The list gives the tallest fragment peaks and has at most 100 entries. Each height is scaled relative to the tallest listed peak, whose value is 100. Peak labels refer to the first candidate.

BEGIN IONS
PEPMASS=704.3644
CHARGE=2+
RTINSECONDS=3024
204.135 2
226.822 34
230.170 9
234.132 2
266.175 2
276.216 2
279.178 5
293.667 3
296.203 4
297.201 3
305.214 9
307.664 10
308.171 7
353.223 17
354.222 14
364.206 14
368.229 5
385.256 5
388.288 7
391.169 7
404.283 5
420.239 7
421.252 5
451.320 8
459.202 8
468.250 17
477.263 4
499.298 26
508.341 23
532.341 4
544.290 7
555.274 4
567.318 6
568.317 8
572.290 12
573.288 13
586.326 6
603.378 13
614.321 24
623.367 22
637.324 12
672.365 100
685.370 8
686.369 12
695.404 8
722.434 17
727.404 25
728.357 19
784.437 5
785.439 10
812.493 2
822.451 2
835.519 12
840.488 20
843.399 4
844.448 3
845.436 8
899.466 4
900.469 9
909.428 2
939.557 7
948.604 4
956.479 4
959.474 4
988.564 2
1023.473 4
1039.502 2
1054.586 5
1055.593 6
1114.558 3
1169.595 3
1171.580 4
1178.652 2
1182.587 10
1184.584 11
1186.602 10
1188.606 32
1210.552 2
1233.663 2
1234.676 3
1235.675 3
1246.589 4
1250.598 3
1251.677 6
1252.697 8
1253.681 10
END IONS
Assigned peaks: {"y3": 385.256, "y4": 499.298, "y5": 614.321, "y5++": 307.664, "y8": 843.399, "y9": 956.479, "b6": 909.428, "b7": 1023.473, "y3-NH3": 368.229, "b6-CH4SO": 845.436, "b7-CH4SO": 959.474, "parent-CH4SO++": 672.365, "cleaved tag": 305.214}
Proposed peptide: (+304.21)-M(+15.99)LDGGDNPLR
Confidence: strong
Close rivals: n/a
Mods: a TMTpro tag on the N-terminus and oxidation on M1; Formula: C52[13C]7H99N15[15N]2O20S; Mass error: -0.4 ppm; Explained intensity: 25%; Bonds covered: 5 of 9; Measured neutral mass: 1406.714 Da; Order taken from the database: D3-G5, P8-R10

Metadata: Proteins were subjected to digestion with trypsin. Spectra were acquired on Orbitrap Fusion Lumos.